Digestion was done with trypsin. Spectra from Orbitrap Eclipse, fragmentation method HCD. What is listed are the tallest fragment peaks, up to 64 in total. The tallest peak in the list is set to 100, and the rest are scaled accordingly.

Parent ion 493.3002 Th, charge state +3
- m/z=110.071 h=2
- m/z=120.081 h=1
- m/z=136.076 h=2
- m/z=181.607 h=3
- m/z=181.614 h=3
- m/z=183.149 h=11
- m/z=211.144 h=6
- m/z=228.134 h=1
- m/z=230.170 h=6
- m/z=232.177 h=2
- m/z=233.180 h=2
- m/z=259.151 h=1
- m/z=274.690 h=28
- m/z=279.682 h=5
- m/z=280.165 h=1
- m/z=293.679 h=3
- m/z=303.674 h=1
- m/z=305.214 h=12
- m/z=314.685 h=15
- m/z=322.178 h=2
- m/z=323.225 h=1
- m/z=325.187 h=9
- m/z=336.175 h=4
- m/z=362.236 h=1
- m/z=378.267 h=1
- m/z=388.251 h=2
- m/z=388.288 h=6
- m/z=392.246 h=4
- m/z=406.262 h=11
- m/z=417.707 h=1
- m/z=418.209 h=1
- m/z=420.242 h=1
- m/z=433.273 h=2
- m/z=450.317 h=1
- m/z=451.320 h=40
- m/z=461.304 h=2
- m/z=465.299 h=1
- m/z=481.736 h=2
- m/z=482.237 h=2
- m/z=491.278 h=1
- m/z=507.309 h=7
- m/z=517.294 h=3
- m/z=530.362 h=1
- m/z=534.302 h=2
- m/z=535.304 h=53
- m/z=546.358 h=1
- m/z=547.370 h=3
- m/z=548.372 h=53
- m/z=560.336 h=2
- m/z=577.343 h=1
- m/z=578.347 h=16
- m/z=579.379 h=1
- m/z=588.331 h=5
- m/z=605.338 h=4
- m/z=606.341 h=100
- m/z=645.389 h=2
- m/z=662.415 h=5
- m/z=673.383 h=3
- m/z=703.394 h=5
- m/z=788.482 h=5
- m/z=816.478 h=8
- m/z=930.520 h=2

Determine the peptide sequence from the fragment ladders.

At charge 3+, a precursor m/z of 493.3002 gives a neutral mass of 1476.879 Da.

y ions read from the C-terminal end; the starting point is water plus a proton (19.018):
y1 451.320: +432.302 = K(+304.21)
y2 548.372: +97.052 = P
y3 662.415: +114.043 = N
Final y -> MH+: 815.47 = a stretch that the mass alone does not identify

For the b series, read from the N-terminus and start from a proton (1.007):
b1 406.262: +405.255 = T with the terminal +304.21
b2 535.304: +129.042 = E
b3 606.341: +71.037 = A
b4 703.394: +97.053 = P
b5 816.478: +113.084 = L/I
b6 930.520: +114.042 = N
Whole peptide (MH+, less water) minus the last b ion: 529.36 = tentatively K(+304.21) + P, order unknown

We match the spectrum to (+304.21)-TEAPLNPK(+304.21), calculated mass 1476.880 Da. Note that the steps do not separate L from I.

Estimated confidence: 99%
Marked peaks: 183.149 = internal-PL-CO | 211.144 = internal-PL | 228.134 = internal-LN | 274.690 = y2²⁺ | 305.214 = whole tag | 325.187 = internal-PLN | 378.267 = a1 | 388.251 = y4²⁺ | 406.262 = b1 | 451.320 = y1 | 507.309 = a2 | 517.294 = b2-H2O | 530.362 = y2-H2O | 535.304 = b2 | 548.372 = y2 | 578.347 = a3 | 588.331 = b3-H2O | 606.341 = b3 | 645.389 = y3-NH3 | 662.415 = y3 | 703.394 = b4 | 788.482 = a5 | 816.478 = b5 | 930.520 = b6